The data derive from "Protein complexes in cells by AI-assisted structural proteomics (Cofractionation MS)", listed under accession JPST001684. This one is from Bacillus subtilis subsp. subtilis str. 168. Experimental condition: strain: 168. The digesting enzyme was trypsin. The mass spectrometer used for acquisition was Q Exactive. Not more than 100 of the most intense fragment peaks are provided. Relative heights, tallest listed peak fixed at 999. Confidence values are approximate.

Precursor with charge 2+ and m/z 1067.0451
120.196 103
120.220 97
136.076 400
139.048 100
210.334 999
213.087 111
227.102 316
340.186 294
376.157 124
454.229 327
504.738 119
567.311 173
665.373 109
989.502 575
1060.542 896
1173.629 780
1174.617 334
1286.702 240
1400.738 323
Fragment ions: 989.50 is y10, 1060.54 is y11, 1173.63 is y12, 1286.70 is y13, 1400.74 is y14, 213.09 is b2-H2O, 376.16 is b3-H2O, 227.10 is internal PE, 340.19 is internal PEL, 454.23 is internal PELN, 567.31 is internal PELNI, 136.08 is Imm-Y
Top candidate: ETYPELNIIAGNVATAEATR
Estimated confidence: 0.90
Chemical formula: C92H149N25O33 | Calculated mass: 2132.0750 Da | Error: +0.3 ppm | Matched intensity: 71% | Backbone bonds with an ion: 5 of 19 | Protein: Inosine-5'-monophosphate dehydrogenase (guaB, P21879) | Protein positions: 269-288 | Taxon: Bacillus subtilis | Order not fixed by the main ion series: E1-L6, G11-R20